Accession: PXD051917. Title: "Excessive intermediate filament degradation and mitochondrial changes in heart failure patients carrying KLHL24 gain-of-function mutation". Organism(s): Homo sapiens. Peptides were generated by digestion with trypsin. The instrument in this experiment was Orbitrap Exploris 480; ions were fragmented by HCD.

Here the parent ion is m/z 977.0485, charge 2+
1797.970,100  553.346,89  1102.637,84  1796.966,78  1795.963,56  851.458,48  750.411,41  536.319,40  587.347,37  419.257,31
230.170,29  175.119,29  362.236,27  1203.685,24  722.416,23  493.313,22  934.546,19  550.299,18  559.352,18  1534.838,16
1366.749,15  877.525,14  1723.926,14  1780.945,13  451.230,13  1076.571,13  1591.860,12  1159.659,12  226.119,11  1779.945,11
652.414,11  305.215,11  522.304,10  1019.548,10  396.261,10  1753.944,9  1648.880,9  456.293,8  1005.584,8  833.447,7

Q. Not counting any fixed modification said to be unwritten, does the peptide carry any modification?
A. Yes, record a TMTpro tag on the N-terminus.

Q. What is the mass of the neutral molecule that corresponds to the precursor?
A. Take the m/z, subtract 1.00728, multiply what remains by 2, and you get 1952.082 Da.

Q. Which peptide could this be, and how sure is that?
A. (tmtpro)-GGPAYTPAGPQVPPLAR
Reliability: confident, 99%

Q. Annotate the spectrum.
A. 175.119 y1, 456.293 y4, 553.346 y5, 652.414 y6, 877.525 y8, 934.546 y9, 1005.584 y10, 1102.637 y11, 1203.685 y12, 1366.749 y13, 1534.838 y15, 1591.860 y16, 362.236 b1, 419.257 b2, 587.347 b4, 750.411 b5, 851.458 b6, 1019.548 b8, 1076.571 b9, 536.319 y5-NH3, 833.447 b6-H2O, 559.352 a4, 722.416 a5, 226.119 internal PQ, 451.230 internal PAGPQ, 550.299 internal PAGPQV, 305.215 tag ion

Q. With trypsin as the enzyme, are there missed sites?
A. Missed sites: 0.

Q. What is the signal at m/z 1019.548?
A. m/z 1019.548 is assigned as b8, that is, the first 8 residues (GGPAYTPA), charge 1+.